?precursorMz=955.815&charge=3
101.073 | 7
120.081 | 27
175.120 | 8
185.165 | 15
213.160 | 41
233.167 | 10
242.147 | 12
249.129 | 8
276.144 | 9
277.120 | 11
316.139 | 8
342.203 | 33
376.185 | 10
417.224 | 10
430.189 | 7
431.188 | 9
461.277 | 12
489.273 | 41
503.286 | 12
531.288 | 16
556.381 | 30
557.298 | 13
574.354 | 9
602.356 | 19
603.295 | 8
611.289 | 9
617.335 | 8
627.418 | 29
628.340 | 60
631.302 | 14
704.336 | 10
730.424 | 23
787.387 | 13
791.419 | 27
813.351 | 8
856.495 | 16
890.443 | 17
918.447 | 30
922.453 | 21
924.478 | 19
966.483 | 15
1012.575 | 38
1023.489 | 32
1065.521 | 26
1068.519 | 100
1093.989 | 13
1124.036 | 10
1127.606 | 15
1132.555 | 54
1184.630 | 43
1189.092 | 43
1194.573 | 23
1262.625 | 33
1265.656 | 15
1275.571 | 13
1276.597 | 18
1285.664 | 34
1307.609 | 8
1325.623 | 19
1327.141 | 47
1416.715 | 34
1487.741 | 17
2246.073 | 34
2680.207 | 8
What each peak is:
556.381	y5
627.418	y6 +A
856.495	y8 +ND
1012.575	y10 +GV
1127.606	y11 +D
1184.630	y12 +G
1285.664	y13 +T
1416.715	y14 +M
1487.741	y15 +A
966.483	y19++
1068.519	y21++ +GF
1132.555	y22++ +Q
1189.092	y23++ +L
1262.625	y24++ +F
1327.141	y25++ +E
213.160	b2 +IV
342.203	b3 +E
489.273	b4 +F
602.356	b5 +L
730.424	b6 +Q
2246.073	y22-H2O
1124.036	y22-NH3++
185.165	a2
461.277	a4
277.120	internal EF
376.185	internal VEF
101.073	Imm-Q
120.081	Imm-F
ID: IVEFLQGFDDITAMTGDGVNDAPALKK (confidence 0.99)
Elemental formula: C127H201N31O42S | Explained intensity: 60% | Bond coverage: 15 of 26 | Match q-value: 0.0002

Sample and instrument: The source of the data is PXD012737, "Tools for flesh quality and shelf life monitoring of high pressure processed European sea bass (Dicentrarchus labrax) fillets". Source species: Dicentrarchus labrax. Conditions of this sample: run type: pooled QC. Digestion of the proteins employed trypsin. The spectra were recorded on TripleTOF 5600.